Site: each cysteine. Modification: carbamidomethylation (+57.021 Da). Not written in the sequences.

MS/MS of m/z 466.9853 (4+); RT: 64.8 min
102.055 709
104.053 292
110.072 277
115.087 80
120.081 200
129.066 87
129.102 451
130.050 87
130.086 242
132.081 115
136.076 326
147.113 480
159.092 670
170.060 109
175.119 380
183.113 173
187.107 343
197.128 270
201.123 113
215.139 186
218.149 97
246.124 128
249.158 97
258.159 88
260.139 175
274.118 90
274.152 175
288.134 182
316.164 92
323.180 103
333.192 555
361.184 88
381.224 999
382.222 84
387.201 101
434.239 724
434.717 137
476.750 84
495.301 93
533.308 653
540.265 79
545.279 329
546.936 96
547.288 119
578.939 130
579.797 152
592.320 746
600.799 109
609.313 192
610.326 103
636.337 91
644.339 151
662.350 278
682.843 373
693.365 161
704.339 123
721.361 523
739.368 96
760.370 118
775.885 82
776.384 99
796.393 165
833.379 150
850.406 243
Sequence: LNSWFQHRPPGASPDR
Match confidence: 98%
Mods: none | Calculated mass: 1863.9129 Da | Bonds covered: 8 of 15 | Protein: Mannosyl-oligosaccharide glucosidase (Mogs, Q80UM7) | Organism: Mus musculus | Neutral mass: 1863.912 Da | Order not fixed by the main ion series: L1-S3, P9-S13, P14-D15
Annotation: 110.072 [Imm-H] | 120.081 [Imm-F] | 159.092 [Imm-W] | 175.119 [y_1] | 387.201 [y_3] | 476.750 [y_9++] | 545.279 [y_10++] | 600.799 [y_11-NH3++] | 609.313 [y_11++] | 682.843 [y_12++] | 775.885 [y_13++] | 776.384 [b_6] | 796.393 [y_8]
Likely also present: ELRPNEEVTWK, 3+, precursor 467.58. Ions: 147.113 [y_1] | 333.192 [y_2] | 434.239 [y_3] | 533.308 [y_4] | 610.326 [b_5] | 662.350 [y_5] | 739.368 [b_6]

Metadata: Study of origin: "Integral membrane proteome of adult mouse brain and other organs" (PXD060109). organism=Mus musculus. enzyme=trypsin.